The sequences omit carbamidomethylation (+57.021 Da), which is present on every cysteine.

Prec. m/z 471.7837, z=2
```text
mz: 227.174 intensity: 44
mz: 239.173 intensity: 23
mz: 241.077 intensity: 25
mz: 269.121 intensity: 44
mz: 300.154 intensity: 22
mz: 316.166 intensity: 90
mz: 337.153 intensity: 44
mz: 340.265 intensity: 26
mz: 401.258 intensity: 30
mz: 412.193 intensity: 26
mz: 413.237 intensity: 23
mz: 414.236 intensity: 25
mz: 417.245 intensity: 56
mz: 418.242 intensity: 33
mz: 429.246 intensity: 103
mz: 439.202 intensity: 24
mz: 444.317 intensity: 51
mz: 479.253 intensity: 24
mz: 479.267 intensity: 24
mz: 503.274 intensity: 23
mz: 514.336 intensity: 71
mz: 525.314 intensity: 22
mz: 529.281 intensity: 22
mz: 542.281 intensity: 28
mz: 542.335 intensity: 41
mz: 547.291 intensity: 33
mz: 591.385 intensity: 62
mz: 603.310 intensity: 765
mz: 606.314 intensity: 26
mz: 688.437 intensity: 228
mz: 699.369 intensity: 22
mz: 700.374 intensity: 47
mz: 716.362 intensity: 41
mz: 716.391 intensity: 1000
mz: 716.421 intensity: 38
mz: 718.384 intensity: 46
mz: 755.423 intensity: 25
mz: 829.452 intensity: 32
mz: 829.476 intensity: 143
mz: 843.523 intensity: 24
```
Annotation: y6 (716.391) | y5 (603.310) | y7 (829.476) | y3 (417.245) | b2 (227.174) | b3 (340.265) | internal LLGE (413.237) | internal LGE (300.154) | y6-NH3 (699.369)
Possible sequences:
1. LLLGELER, 99%
Mods: none
Chemical formula: C42H75N11O13
Calculated mass: 941.5546 Da
Mass error: -1.8 ppm
Order not shown by the fragments: G4-E5, L6-R8

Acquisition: Sample origin: Caulobacter vibrioides NA1000. Sample conditions: strain: NA1000; medium: PYE. The protease used was trypsin. Source instrument: timsTOF Pro.